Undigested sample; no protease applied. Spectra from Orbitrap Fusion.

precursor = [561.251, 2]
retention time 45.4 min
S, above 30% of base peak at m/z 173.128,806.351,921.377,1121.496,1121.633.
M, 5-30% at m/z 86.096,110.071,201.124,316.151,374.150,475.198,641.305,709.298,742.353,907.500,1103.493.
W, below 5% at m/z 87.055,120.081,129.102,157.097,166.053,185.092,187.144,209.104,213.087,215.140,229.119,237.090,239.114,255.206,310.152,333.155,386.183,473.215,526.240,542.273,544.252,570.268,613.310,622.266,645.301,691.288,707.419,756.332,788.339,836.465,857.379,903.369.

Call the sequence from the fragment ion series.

Precursor m/z 561.251 at 2+ works out to 1120.487 Da neutral mass.

From a start of water plus a proton (19.018), the y ions read from the C-terminal end:
y1 166.053: +147.035 = M(+15.99)
y2 237.090: +71.037 = A
y3 374.150: +137.060 = H
y4 475.198: +101.048 = T
y5 622.266: +147.068 = F
y6 709.298: +87.032 = S
y7 806.351: +97.053 = P
y8 921.377: +115.026 = D
Mass difference, last y ion to MH+: 200.12 = a gap that fits L/I + S, or T + V (order open)

b series, N-terminal end first, starting from the mass of a proton (1.007):
b2 201.124: +200.117 = a gap that fits L/I + S, or T + V (order open)
b3 316.151: +115.027 = D

Reading, N- to C-terminus: <200.117>DPSFTHAM[+15.9949] (unresolved stretches are given as masses).

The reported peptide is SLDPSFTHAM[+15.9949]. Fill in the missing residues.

Gap 200.117 -> SL (200.116)
Its calculated mass is 1120.486 Da, and the precursor gives 1120.487.

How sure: 0.99
Fragment ions: 86.096 (imm L/I) | 110.071 (imm H) | 120.081 (imm F) | 157.097 (int(PS-CO)) | 166.053 (y1) | 173.128 (a2) | 185.092 (int(PS)) | 201.124 (b2) | 209.104 (int(HA)) | 213.087 (int(DP)) | 229.119 (int(LD)) | 237.090 (y2) | 239.114 (int(TH)) | 310.152 (y3-CH4SO) | 316.151 (b3) | 374.150 (y3) | 386.183 (int(FTH)) | 473.215 (int(SFTH)) | 475.198 (y4) | 570.268 (int(PSFTH)) | 622.266 (y5) | 641.305 (int(PSFTHA)) | 645.301 (y6-CH4SO) | 691.288 (y6-H2O) | 709.298 (y6) | 742.353 (y7-CH4SO) | 788.339 (y7-H2O) | 806.351 (y7) | 857.379 (y8-CH4SO) | 903.369 (y8-H2O) | 921.377 (y8) | 1121.496 (precursor)